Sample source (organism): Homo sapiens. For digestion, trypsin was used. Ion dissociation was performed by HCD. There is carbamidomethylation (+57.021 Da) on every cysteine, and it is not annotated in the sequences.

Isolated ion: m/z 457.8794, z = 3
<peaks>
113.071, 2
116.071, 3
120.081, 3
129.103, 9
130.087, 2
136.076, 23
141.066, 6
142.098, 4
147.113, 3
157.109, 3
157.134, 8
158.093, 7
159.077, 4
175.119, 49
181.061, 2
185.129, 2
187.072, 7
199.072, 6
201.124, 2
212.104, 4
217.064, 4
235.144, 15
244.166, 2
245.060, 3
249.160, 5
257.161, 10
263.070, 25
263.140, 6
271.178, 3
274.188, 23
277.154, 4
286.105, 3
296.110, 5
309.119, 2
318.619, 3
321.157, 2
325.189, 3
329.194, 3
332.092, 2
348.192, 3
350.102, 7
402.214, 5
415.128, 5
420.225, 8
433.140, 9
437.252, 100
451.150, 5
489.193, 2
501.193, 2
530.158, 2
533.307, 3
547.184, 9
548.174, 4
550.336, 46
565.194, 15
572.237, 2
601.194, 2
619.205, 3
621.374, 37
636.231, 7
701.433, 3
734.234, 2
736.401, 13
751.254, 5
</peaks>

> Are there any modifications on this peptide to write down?
Yes, specifically oxidation on M1.

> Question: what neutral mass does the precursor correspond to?
1370.616 Da. Working: subtract the proton mass 1.00728 from the m/z, then multiply by 3.

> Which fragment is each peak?
m/z 175.119: y1 +R
m/z 274.188: y2 +V
m/z 437.252: y3 +Y
m/z 550.336: y4 +L
m/z 621.374: y5 +A
m/z 736.401: y6 +D
m/z 263.070: b2 +M(+15.99)D
m/z 350.102: b3 +S
m/z 451.150: b4 +T
m/z 565.194: b5 +N
m/z 636.231: b6 +A
m/z 751.254: b7 +D
m/z 157.109: y1-H2O
m/z 158.093: y1-NH3
m/z 257.161: y2-NH3
m/z 420.225: y3-NH3
m/z 533.307: y4-NH3
m/z 199.072: b2-CH4SO
m/z 245.060: b2-H2O
m/z 286.105: b3-CH4SO
m/z 332.092: b3-H2O
m/z 433.140: b4-H2O
m/z 501.193: b5-CH4SO
m/z 547.184: b5-H2O
m/z 619.205: b6-NH3
m/z 734.234: b7-NH3
m/z 157.134: int. AL-CO
m/z 159.077: int. AD-CO
m/z 185.129: int. AL
m/z 187.072: int. AD
m/z 235.144: int. YV-CO
m/z 249.160: int. LY-CO
m/z 263.140: int. YV
m/z 277.154: int. LY
m/z 348.192: int. ALY
m/z 136.076: Imm-Y

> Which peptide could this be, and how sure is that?
M(+15.99)DSTNADALYVR
Assignment confidence: very strong, 99%
Not ruled out: none

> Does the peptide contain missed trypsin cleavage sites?
The peptide contains none.